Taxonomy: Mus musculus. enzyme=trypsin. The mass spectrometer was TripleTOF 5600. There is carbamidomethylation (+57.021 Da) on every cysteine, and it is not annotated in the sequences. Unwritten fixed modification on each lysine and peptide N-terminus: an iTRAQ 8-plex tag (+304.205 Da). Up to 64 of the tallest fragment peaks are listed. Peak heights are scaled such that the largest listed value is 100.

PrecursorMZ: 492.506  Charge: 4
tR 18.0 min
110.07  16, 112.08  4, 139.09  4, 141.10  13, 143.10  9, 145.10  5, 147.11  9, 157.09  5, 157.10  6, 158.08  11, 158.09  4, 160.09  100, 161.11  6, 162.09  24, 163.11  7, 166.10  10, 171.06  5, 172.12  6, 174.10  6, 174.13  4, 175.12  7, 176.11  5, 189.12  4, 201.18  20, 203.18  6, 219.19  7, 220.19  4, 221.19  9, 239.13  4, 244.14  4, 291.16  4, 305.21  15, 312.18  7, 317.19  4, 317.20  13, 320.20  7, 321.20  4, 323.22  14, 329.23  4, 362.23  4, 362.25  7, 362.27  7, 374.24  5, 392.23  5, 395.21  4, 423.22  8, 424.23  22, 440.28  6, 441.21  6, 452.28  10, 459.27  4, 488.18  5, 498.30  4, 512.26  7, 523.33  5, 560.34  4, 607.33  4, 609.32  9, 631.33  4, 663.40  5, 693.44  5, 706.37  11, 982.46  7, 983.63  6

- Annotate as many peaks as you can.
  175.12 y1 +R; 312.18 y2 +H; 441.21 y3 +E; 512.26 y4 +A; 609.32 y5 +P; 706.37 y6 +P; 452.28 b1 +F; 523.33 b2 +A; 693.44 b4 +AV; 631.33 b9^2; 158.09 y1-17; 110.07 immonium H

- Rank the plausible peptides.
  {"FAAVTHSQDPPAEHR": "secure, 99%"}

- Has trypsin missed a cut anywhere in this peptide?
  No, none.

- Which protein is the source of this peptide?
  Major facilitator superfamily domain-containing protein 10 (Mfsd10, Q9D2V8), residues 255 to 269.